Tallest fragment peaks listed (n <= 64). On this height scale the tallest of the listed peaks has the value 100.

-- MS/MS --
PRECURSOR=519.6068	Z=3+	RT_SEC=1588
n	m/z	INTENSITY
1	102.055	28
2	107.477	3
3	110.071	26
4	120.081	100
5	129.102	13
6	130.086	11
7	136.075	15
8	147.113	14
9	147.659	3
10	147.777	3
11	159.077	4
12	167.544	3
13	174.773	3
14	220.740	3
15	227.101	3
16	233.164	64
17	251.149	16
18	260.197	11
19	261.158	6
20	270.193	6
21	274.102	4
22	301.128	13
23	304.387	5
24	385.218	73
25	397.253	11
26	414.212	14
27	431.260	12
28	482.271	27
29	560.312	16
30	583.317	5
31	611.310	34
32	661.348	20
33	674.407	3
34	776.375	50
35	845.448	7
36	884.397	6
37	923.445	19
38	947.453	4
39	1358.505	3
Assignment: RLDPESGEIYHLK, probability 99%
Calculated mass: 1555.7995 Da | Precursor mass error: -0.6 ppm | Intensity explained: 48% | Bonds covered: 9 of 12 | Protein: Adenylate kinase (PCOR1329_LOCUS63371, A0ABN9W286) | Residues whose order the peaks leave open: R1-L2, S6-E8
Peak labels: y1 at 147.113 | y2 at 260.197 | y3 at 397.253 | y4 at 560.312 | b2 at 270.193 | b3 at 385.218 | b4 at 482.271 | b5 at 611.310 | b8 at 884.397 | y1-H2O at 129.102 | y1-NH3 at 130.086 | a5 at 583.317 | int ESG at 274.102 | int IYH at 414.212 | immonium E at 102.055 | immonium H at 110.071 | immonium Y at 136.075

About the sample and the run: Sample: Prorocentrum donghaiense. The sample: material: cells (field phytoplankton); setting: coastal sea, dinoflagellate bloom area; extract: tryptic peptides, high-pH reversed-phase fraction. Digest: trypsin. For these measurements the instrument was Q Exactive HF and fragmentation was done by HCD.